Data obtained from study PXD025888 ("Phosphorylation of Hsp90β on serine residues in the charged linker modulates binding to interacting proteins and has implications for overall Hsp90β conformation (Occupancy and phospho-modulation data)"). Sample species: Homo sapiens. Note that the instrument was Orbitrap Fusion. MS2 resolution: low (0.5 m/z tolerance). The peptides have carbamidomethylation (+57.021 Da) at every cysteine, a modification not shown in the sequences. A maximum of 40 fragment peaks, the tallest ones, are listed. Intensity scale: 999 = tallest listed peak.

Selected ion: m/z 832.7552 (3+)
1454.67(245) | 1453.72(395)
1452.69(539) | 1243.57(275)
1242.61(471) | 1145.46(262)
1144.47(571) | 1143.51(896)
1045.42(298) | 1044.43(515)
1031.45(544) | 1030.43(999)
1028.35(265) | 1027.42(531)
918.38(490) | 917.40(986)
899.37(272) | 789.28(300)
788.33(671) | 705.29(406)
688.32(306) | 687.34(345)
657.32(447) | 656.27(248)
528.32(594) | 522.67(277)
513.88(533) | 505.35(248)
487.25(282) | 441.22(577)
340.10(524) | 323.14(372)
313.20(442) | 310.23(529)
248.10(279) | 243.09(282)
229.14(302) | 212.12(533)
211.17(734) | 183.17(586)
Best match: QFIDSNPNQPLVILEMESGASAK(+8) 0.99
PTMs: a heavy SILAC label on K23
Chemical formula: C102[13C]6H174N26[15N]2O37S
Theoretical neutral mass: 2495.2457 Da
Mass error: -0.8 ppm
Backbone bonds with an ion: 11 of 22
Taxon: Homo sapiens
Observed mass: 2495.244 Da
Order taken from the database: Q1-N6, P7-Q9, P10-L11, G19-A20, S21-K23
Assignments:
1454.67(245) = none | 1453.72(395) = y_14 M+1
1452.69(539) = y_14 | 1243.57(275) = y_12 M+1
1242.61(471) = y_12 | 1145.46(262) = none
1144.47(571) = y_11 M+1 | 1143.51(896) = y_11
1045.42(298) = b_9 M+1 | 1044.43(515) = b_9
1031.45(544) = y_10 M+1 | 1030.43(999) = y_10
1028.35(265) = b_9-17 M+1 | 1027.42(531) = b_9-17
918.38(490) = y_9 M+1 | 917.40(986) = y_9
899.37(272) = b_8-17 or y_9-18 | 789.28(300) = y_8 M+1
788.33(671) = y_8 | 705.29(406) = b_6
688.32(306) = none | 687.34(345) = none
657.32(447) = y_7 | 656.27(248) = none
528.32(594) = y_6 | 522.67(277) = b_9^2
513.88(533) = none | 505.35(248) = none
487.25(282) = b_4-17 | 441.22(577) = y_5
340.10(524) = none | 323.14(372) = none
313.20(442) = y_3 | 310.23(529) = none
248.10(279) = a_2 | 243.09(282) = none
229.14(302) = none | 212.12(533) = none
211.17(734) = none | 183.17(586) = none